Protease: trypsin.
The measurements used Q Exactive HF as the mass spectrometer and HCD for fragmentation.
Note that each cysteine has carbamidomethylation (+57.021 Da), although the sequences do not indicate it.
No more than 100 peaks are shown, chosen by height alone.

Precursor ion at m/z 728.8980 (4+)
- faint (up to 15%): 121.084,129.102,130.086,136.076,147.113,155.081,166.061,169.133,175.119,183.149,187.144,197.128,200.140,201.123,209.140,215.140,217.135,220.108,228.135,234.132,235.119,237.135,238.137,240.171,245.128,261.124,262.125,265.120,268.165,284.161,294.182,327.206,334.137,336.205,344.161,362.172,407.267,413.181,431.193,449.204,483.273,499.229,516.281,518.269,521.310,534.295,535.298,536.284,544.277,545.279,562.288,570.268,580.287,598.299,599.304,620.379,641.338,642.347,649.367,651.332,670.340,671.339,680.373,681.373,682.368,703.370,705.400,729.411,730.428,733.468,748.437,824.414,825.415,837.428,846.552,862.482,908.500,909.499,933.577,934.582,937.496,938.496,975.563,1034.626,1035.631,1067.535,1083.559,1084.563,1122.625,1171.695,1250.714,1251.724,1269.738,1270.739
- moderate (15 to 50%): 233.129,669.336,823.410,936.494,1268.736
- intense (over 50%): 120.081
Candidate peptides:
  VHVFDAPGLFPYTSLPHTSILVNLFK - 99%
Elemental formula: C141H210N32O35
Precursor mass error: -0.3 ppm
Bond coverage: 19 of 25
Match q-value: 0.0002
Peak labels:
immonium F: 120.081
b8: 823.410
b6: 669.336
internal-PY-CO: 233.129
y11: 1268.736
b9: 936.494
b2: 237.135
b8 isotope: 824.414
y11 isotope: 1269.738
internal-PY: 261.124
immonium Y: 136.076
b3: 336.205
y1-H2O: 129.102
y1: 147.113
immonium F isotope: 121.084
b9 isotope: 937.496
y2: 294.182
b6 isotope: 670.340
internal-PH: 235.119
internal-VFD: 362.172
internal-FDAP: 431.193
y9: 1034.626
b5: 598.299
y1-NH3: 130.086
internal-PG: 155.081
a9: 908.500
y11 2nd isotope: 1270.739
internal-PYTS: 449.204
b10: 1083.559
y8: 933.577
a6: 641.338
y4: 521.310
y6: 733.468
internal-PYTSL: 562.288
b10 isotope: 1084.563
y9 isotope: 1035.631
internal-PY-CO isotope: 234.132
b8 2nd isotope: 825.415
y5: 620.379
a9 isotope: 909.499
b9 2nd isotope: 938.496
internal-FDA: 334.137
internal-FP-CO: 217.135
internal-SL: 201.123
internal-FP: 245.128
internal-PHTSI: 536.284
internal-PGL: 268.165
b6 2nd isotope: 671.339
y8 isotope: 934.582
y3: 407.267
b4: 483.273
b5 isotope: 599.304
a2: 209.140
internal-NL: 228.135
y10: 1171.695
a6 isotope: 642.347
internal-PHTSIL: 649.367
b5-H2O: 580.287
internal-PY isotope: 262.125
internal-YT: 265.120
y7: 846.552
b2 isotope: 238.137
y20^2+: 1122.625
internal-HVFD: 499.229
internal-LVN: 327.206
b6-H2O: 651.332
internal-NL-CO: 200.140